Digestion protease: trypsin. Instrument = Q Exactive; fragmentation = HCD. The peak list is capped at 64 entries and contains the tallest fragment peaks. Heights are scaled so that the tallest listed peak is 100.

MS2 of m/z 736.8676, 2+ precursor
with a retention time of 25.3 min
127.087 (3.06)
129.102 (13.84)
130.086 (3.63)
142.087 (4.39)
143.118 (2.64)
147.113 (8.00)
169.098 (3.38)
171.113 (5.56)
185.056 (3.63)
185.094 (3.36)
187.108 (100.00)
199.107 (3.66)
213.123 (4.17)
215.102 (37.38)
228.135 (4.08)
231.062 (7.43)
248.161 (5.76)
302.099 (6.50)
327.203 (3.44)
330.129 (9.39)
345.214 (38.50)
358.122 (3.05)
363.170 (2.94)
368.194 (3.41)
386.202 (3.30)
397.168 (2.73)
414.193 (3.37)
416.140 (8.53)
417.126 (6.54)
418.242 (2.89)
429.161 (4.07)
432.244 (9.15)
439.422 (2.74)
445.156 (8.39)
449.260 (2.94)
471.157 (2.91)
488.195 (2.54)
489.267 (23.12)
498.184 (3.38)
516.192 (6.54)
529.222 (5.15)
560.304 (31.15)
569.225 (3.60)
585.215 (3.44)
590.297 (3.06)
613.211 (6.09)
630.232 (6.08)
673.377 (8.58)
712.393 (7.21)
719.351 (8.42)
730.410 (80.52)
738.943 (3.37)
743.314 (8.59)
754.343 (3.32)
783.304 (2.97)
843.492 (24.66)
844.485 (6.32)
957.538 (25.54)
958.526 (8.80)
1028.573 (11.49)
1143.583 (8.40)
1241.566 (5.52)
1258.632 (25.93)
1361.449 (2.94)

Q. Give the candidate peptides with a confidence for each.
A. DVDDANIGLAGSPTK
Confidence in the match: almost certain, 99%
Runners-up: none in contention

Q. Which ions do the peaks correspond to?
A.
* 147.113 = y1 +K
* 248.161 = y2 +T
* 345.214 = y3 +P
* 432.244 = y4 +S
* 489.267 = y5 +G
* 560.304 = y6 +A
* 730.410 = y8 +GL
* 843.492 = y9 +I
* 957.538 = y10 +N
* 1028.573 = y11 +A
* 1258.632 = y13 +DD
* 215.102 = b2 +DV
* 330.129 = b3 +D
* 445.156 = b4 +D
* 516.192 = b5 +A
* 630.232 = b6 +N
* 743.314 = b7 +I
* 129.102 = y1-H2O
* 130.086 = y1-NH3
* 327.203 = y3-H2O
* 712.393 = y8-H2O
* 498.184 = b5-H2O
* 613.211 = b6-NH3
* 187.108 = a2
* 488.195 = a5
* 143.118 = IG-CO internal
* 171.113 = IG internal
* 185.094 = SP internal
* 199.107 = PT internal
* 228.135 = NI internal
* 231.062 = DD internal
* 302.099 = DDA internal
* 416.140 = DDAN internal

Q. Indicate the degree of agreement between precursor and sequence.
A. Error +3.5 ppm vs. calculated m/z 736.8650.

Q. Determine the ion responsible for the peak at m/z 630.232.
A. The signal at m/z 630.232 is annotated b6: the first 6 residues (DVDDAN), charge 1+.

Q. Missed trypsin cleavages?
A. No, none.